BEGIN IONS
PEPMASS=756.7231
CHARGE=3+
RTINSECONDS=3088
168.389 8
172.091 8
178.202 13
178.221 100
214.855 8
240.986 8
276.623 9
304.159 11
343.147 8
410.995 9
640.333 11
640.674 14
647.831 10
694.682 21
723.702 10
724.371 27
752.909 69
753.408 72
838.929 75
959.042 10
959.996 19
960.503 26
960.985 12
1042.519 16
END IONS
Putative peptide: VSYK(+114.04)GDPIVQHRPMLEER
Assignment confidence: 0.90
Mods: a diglycine remnant of ubiquitin on K4
Chemical formula: C98H158N30O30S
Calculated mass: 2267.1481 Da
Error: -0.3 ppm
Cleavages seen: 6 of 17
Ions assigned: 304.16 y2, 647.83 y10(2+), 752.91 y12(2+), 838.93 y14(2+), 960.00 y15(2+), 640.33 y15(3+), 723.70 y17(3+), 753.41 y12(2+)+i, 960.50 y15(2+)+i

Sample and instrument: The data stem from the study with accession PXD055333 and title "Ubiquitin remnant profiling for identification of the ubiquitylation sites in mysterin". The sample analysed here came from Homo sapiens. Proteins were subjected to digestion with trypsin. Instrument used: Orbitrap Fusion Lumos. Fragmentation used: HCD.